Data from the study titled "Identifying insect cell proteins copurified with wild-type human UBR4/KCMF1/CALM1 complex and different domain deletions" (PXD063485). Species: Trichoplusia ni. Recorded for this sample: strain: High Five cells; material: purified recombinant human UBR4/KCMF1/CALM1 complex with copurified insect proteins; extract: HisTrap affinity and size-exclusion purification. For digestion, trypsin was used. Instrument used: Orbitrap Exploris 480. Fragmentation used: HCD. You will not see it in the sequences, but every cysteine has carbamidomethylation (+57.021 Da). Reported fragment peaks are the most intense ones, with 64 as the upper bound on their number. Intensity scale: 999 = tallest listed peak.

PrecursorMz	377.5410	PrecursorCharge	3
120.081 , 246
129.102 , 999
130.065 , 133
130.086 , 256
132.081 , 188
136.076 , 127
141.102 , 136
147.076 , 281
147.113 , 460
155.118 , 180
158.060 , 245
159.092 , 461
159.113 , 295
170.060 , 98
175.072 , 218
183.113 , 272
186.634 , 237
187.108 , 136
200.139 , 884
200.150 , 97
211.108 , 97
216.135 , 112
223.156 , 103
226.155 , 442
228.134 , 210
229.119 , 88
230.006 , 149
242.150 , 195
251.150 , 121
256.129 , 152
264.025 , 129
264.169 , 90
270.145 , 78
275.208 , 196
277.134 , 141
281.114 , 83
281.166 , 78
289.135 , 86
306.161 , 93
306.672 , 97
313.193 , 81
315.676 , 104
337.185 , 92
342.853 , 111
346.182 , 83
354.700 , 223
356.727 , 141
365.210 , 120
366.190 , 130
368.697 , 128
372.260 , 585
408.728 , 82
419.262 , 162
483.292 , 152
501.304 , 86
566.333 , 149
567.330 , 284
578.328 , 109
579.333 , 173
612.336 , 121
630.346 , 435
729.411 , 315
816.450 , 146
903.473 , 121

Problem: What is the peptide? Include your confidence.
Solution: NLSSVEEPKK [very strong, 99%]

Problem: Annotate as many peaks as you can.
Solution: y1 = 147.113, y2 = 275.208, y3 = 372.260, y3^2 = 186.634, y4 = 501.304, y5 = 630.346, y5^2 = 315.676, y6 = 729.411, y6^2 = 365.210, y7 = 816.450, y7^2 = 408.728, y8 = 903.473, b2 = 228.134, y1-18 = 129.102, y1-17 = 130.086, y4-18 = 483.292, y4-18^2 = 242.150, y5-18 = 612.336, y5-18^2 = 306.672, b2-17 = 211.108, a2 = 200.139

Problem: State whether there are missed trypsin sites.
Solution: 1, on the C-terminal side of K9.